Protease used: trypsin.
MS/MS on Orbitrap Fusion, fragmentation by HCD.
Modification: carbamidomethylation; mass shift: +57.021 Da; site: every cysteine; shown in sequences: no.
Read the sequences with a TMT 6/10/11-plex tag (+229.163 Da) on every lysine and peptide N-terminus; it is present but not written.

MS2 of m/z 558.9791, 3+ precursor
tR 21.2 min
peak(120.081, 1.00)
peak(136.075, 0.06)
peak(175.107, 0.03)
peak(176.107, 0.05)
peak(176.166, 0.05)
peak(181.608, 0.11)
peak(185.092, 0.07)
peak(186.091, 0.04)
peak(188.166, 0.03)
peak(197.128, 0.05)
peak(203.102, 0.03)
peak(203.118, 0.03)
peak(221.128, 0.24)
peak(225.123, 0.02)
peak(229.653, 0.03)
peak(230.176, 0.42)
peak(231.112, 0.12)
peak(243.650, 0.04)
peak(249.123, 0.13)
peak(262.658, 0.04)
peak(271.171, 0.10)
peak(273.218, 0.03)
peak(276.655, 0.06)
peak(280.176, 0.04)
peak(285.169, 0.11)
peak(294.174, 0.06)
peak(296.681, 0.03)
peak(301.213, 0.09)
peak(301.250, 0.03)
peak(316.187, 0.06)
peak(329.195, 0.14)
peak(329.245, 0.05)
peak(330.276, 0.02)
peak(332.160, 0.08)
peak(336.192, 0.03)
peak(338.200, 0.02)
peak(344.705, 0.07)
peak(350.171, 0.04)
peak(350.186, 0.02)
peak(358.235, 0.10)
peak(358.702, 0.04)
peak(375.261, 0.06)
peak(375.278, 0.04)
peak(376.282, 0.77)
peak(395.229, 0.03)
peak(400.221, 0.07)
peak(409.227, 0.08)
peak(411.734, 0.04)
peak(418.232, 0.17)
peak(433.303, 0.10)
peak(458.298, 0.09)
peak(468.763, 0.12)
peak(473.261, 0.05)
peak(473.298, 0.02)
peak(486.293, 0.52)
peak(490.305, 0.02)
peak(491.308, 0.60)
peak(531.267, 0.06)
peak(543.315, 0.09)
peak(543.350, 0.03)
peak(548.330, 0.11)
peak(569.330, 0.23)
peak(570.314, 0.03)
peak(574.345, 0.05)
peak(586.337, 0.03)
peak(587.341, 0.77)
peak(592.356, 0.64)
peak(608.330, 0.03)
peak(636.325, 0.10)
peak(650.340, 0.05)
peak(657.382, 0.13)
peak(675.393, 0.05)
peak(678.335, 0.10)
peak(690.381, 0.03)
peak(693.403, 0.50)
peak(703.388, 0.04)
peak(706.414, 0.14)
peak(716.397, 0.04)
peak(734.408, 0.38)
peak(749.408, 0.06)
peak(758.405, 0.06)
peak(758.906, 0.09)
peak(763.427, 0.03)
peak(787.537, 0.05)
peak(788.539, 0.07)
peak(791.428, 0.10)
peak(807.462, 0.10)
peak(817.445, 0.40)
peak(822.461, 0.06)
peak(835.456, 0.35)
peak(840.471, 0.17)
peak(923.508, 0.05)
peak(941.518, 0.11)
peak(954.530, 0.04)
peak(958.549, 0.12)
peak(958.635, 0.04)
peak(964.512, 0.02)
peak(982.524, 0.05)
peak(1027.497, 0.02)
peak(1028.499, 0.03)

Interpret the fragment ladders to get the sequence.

With m/z 558.9791 and charge 3+, the precursor has a neutral mass of 1673.915 Da.

The y series is read from the C-terminus and starts from water plus a proton (19.018):
y1 376.282: +357.264 = K(+229.16)
y2 491.308: +115.026 = D
y3 592.356: +101.048 = T
y4 693.403: +101.047 = T
y5 840.471: +147.068 = F
y6 941.518: +101.047 = T
Interval from the last y ion to the full peptide (MH+): 733.40 = a stretch that the mass alone does not identify

b ladder from the N-terminus, baseline proton = 1.007:
b1 301.213: +300.206 = A with the terminal +229.16
b2 358.235: +57.022 = G
b3 486.293: +128.058 = Q
b4 587.341: +101.048 = T
b5 734.408: +147.067 = F
b6 835.456: +101.048 = T
b7 982.524: +147.068 = F

Peptide matched to the spectrum: AGQTFTFTTDK, computed mass 1673.903 Da.

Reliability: 99%
Matched peaks:
* 376.282 = y1 +K
* 491.308 = y2 +D
* 592.356 = y3 +T
* 296.681 = y3++
* 693.403 = y4 +T
* 840.471 = y5 +F
* 941.518 = y6 +T
* 301.213 = b1 +A
* 358.235 = b2 +G
* 486.293 = b3 +Q
* 587.341 = b4 +T
* 734.408 = b5 +F
* 835.456 = b6 +T
* 982.524 = b7 +F
* 473.298 = y2-H2O
* 574.345 = y3-H2O
* 675.393 = y4-H2O
* 338.200 = y4-H2O++
* 822.461 = y5-H2O
* 411.734 = y5-H2O++
* 923.508 = y6-H2O
* 650.340 = y9-H2O++
* 569.330 = b4-H2O
* 570.314 = b4-NH3
* 716.397 = b5-H2O
* 817.445 = b6-H2O
* 964.512 = b7-H2O
* 273.218 = a1
* 458.298 = a3
* 706.414 = a5
* 807.462 = a6
* 954.530 = a7
* 186.091 = int GQ
* 120.081 = imm(F)